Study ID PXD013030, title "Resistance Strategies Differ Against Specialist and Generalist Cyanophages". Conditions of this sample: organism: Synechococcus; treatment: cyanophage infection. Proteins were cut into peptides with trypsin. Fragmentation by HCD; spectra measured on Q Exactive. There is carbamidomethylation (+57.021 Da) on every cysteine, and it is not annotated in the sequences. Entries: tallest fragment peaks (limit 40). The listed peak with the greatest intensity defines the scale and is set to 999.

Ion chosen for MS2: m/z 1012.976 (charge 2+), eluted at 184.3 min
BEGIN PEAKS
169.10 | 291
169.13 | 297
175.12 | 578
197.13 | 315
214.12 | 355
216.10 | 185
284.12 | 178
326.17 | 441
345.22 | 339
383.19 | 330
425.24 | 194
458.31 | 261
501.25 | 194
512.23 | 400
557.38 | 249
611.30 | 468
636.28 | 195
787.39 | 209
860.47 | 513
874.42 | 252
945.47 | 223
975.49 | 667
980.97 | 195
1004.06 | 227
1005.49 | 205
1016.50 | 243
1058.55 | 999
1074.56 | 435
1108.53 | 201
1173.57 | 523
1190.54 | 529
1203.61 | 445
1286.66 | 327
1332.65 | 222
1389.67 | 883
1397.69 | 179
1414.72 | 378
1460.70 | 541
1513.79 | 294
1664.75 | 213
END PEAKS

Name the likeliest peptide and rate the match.
AASFGMAGEEVDGMDVLAVR
Assignment confidence: 99%

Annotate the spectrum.
1389.67,y13
975.49,y9
175.12,y1
1460.70,y14
860.47,y8
1203.61,y11
1074.56,y10
345.22,y3
458.31,y4
557.38,y5
1332.65,y12
636.28,b7

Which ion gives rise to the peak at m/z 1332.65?
The peak at m/z 1332.65 is assigned to y12, which represents the last 12 residues (EEVDGMDVLAVR), charge 1+.